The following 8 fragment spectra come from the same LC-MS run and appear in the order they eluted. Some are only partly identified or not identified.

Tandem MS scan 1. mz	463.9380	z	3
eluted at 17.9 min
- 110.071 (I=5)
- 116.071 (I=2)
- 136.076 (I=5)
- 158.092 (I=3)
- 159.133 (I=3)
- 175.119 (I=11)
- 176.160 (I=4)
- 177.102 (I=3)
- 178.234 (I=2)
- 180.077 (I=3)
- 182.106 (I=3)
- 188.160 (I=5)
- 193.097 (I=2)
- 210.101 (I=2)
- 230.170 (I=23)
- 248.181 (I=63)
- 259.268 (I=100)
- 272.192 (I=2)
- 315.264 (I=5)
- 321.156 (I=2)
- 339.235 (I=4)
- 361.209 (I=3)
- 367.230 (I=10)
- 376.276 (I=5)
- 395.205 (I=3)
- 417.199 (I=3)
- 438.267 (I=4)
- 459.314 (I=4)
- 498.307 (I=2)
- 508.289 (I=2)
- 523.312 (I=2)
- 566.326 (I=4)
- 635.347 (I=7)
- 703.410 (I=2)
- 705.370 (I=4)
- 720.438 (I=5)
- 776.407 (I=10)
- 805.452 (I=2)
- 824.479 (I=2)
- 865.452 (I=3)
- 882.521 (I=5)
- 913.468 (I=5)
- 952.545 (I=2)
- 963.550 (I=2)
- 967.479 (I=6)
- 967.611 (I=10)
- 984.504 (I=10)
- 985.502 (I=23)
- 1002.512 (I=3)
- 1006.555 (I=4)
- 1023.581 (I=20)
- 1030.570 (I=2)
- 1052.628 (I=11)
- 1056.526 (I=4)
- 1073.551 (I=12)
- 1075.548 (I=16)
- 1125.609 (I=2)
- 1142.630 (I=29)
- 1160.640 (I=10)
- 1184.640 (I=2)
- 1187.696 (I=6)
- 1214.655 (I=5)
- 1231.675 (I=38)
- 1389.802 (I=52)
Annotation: none made
Candidate peptides: no peptide assigned
Measured neutral mass: 1388.792 Da

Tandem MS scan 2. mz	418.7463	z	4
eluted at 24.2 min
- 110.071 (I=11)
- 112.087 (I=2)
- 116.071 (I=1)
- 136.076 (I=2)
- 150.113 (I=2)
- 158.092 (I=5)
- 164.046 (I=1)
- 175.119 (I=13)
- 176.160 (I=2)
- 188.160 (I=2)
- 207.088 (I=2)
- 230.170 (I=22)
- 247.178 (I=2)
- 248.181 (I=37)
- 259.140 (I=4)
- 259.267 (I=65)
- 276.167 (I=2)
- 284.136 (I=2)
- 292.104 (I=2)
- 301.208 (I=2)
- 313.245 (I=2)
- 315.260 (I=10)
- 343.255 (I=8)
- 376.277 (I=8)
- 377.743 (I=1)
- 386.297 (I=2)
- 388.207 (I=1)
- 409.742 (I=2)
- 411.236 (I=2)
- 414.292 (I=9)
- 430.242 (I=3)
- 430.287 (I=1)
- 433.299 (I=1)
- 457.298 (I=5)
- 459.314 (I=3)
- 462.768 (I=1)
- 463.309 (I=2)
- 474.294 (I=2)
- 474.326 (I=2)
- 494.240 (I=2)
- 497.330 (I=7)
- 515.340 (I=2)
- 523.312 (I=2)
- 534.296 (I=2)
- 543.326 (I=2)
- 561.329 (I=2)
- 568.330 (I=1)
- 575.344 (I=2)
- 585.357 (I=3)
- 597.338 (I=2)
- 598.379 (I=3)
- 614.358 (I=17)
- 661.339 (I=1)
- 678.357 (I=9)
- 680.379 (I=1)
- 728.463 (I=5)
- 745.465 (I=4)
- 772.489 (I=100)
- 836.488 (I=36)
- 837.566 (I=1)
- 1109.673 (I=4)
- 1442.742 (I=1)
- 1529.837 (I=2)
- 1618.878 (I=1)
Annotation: none made
Candidate peptides: unknown
Measured neutral mass: 1670.956 Da

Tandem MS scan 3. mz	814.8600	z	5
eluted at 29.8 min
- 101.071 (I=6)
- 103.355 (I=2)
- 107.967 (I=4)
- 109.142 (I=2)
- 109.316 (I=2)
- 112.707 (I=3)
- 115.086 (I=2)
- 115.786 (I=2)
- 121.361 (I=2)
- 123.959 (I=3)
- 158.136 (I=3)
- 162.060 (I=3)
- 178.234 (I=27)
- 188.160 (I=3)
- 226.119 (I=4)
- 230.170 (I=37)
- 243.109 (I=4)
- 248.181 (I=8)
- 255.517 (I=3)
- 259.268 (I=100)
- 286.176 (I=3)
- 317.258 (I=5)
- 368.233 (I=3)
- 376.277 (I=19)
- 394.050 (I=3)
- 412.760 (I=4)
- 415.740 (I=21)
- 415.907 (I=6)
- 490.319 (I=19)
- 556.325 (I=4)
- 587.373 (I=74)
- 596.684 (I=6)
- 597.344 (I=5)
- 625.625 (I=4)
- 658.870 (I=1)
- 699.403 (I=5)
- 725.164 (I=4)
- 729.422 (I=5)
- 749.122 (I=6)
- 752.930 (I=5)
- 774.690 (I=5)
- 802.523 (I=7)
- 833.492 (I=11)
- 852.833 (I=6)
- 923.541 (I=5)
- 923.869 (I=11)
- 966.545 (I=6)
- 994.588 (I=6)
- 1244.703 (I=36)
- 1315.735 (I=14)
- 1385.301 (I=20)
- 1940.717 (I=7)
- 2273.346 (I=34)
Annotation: none made
Candidate peptides: unidentified
Measured neutral mass: 4069.264 Da

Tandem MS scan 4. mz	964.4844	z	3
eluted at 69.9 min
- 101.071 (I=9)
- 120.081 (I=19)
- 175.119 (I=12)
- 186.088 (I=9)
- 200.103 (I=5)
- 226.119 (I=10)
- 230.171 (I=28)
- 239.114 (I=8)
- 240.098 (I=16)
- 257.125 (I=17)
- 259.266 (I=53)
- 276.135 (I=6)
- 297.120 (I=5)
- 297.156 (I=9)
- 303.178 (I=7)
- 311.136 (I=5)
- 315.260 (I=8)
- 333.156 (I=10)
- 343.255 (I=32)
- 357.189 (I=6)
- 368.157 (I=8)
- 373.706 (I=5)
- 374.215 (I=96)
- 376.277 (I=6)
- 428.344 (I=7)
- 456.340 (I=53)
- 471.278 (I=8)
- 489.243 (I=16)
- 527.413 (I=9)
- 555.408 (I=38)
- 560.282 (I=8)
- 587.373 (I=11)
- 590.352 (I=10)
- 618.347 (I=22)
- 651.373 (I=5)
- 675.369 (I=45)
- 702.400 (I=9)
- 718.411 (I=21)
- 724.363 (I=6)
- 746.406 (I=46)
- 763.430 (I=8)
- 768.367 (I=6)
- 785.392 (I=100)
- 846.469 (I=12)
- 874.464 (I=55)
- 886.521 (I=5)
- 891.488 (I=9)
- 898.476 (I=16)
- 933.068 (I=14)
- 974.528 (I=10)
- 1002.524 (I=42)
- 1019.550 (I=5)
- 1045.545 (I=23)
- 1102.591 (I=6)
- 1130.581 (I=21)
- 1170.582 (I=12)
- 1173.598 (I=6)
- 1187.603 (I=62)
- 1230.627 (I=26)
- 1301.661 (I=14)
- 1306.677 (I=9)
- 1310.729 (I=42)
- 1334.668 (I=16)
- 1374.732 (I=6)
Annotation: none made
Candidate peptides: unassigned
Measured neutral mass: 2890.431 Da

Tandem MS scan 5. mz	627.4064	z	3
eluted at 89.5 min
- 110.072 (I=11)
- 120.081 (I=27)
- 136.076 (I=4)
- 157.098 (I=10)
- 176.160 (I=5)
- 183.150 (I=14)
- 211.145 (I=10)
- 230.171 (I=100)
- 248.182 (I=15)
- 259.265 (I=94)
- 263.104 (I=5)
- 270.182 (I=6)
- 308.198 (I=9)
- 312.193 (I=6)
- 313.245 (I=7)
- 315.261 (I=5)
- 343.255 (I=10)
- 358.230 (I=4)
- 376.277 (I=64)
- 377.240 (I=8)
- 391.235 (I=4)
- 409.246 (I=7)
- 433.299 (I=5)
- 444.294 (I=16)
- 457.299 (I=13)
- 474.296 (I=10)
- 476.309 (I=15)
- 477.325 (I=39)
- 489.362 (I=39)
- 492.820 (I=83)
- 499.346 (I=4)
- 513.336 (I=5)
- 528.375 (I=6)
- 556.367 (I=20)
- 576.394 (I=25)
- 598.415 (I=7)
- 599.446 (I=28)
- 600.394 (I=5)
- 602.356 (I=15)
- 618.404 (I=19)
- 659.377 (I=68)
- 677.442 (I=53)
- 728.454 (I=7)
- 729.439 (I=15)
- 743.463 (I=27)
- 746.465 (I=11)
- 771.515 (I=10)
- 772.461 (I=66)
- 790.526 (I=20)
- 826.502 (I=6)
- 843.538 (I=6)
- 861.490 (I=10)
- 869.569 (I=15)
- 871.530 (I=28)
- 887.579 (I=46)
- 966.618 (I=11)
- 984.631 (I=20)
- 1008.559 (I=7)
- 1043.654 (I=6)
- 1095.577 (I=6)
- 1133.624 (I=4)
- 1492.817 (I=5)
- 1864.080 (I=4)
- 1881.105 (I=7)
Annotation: none made
Candidate peptides: unassigned
Measured neutral mass: 1879.197 Da

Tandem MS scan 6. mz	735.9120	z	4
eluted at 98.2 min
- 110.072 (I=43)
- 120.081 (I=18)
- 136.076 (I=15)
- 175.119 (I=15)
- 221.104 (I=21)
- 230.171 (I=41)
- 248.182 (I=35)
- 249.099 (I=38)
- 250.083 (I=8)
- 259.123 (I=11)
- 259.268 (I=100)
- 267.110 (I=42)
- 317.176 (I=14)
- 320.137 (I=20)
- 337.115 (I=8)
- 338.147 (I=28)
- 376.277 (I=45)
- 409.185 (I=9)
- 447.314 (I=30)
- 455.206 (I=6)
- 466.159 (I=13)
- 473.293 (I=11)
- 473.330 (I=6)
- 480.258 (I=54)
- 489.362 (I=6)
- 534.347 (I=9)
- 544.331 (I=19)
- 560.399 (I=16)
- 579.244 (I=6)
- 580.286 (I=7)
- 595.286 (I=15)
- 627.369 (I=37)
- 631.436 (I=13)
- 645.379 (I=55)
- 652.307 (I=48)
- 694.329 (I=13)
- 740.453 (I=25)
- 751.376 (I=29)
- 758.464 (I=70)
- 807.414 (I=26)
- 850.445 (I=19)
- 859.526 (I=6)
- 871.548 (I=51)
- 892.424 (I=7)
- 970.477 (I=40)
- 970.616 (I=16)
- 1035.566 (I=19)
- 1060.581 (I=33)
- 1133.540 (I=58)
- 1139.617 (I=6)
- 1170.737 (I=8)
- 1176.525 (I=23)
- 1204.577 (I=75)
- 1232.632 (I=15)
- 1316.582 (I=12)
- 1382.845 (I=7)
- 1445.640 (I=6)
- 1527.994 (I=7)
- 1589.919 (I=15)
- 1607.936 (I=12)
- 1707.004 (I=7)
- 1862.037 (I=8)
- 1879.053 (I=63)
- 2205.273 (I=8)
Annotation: none made
Candidate peptides: no peptide assigned
Measured neutral mass: 2939.619 Da

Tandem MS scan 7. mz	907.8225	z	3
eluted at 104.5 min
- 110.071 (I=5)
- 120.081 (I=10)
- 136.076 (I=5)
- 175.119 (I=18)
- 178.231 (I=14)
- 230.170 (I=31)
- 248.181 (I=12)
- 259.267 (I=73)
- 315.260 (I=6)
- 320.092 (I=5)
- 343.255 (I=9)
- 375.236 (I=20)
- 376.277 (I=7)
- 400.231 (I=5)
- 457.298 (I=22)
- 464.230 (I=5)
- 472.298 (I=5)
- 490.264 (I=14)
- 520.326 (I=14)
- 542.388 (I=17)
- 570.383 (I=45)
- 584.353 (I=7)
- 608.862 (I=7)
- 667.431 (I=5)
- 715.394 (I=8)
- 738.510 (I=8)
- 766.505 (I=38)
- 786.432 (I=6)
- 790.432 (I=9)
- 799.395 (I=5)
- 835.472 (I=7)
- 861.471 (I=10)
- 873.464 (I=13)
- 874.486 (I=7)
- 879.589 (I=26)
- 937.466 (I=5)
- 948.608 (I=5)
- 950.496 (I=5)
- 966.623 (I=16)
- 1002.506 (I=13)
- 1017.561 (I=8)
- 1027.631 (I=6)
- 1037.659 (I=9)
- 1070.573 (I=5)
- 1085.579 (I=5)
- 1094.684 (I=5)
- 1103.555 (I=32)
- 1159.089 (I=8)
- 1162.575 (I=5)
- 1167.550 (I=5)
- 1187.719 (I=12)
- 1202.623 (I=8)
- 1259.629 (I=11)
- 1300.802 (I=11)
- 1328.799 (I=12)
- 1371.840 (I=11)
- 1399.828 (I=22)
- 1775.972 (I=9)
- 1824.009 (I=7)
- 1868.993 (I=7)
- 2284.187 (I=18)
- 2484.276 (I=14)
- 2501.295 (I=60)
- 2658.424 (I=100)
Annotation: none made
Candidate peptides: not identified
Measured neutral mass: 2720.446 Da

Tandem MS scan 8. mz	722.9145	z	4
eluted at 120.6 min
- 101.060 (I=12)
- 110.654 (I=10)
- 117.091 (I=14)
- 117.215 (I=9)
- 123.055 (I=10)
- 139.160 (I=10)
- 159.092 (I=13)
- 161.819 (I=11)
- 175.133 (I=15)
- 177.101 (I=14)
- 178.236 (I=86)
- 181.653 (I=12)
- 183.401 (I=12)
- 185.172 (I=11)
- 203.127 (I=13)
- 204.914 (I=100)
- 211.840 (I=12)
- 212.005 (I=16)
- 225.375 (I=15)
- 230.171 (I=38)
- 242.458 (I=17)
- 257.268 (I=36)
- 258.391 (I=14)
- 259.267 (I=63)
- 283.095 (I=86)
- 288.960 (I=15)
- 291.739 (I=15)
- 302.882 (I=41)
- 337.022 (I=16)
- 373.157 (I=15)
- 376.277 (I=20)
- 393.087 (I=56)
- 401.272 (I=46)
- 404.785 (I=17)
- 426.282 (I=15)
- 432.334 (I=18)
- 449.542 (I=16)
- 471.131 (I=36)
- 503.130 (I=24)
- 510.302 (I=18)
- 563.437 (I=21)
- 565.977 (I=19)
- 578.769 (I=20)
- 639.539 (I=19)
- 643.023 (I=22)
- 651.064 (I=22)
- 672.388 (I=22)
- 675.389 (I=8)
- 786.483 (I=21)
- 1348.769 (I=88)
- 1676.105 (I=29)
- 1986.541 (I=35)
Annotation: none made
Candidate peptides: none found
Measured neutral mass: 2887.629 Da

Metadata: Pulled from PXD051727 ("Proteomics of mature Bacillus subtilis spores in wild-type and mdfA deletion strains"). Organism of origin: Bacillus subtilis PY79. Experimental condition: strain: PY79; material: mature spores; extract: high pH reversed-phase peptide fraction; fraction: 6. Digested with trypsin. For these measurements the instrument was Orbitrap Fusion.